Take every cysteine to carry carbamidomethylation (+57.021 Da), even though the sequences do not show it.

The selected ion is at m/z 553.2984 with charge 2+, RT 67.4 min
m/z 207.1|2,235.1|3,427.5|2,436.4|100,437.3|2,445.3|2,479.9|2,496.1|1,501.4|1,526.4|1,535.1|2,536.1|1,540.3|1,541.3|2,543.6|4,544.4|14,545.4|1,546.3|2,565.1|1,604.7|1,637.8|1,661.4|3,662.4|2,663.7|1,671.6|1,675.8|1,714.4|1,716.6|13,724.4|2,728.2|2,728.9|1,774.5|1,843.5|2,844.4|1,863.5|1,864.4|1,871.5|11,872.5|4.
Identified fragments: y8 = 871.5 | y8(2+) = 436.4 | b2 +FS = 235.1 | precursor-18(2+) = 544.4 | y8 iso1 = 872.5
Match: FSPLDTAQVK
Confidence in the match: 99%
Mods: none
Monoisotopic mass: 1104.5815 Da
Matched intensity: 67%
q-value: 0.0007
Residues whose order the peaks leave open: F1-S2, P3-K10

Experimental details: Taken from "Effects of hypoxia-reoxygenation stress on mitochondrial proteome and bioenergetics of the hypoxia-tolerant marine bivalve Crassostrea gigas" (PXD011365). The sample originates from Magallana gigas. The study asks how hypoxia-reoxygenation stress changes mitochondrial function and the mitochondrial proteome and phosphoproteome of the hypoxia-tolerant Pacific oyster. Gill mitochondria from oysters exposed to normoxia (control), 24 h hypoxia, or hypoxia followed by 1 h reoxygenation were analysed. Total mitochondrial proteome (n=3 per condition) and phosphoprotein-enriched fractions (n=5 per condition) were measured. Experimental condition: material: gill mitochondria; extract: phosphoprotein-enriched mitochondrial proteins. The protease here was trypsin. Dissociation method: CID. The fragment scans are low resolution (about ±0.5 m/z).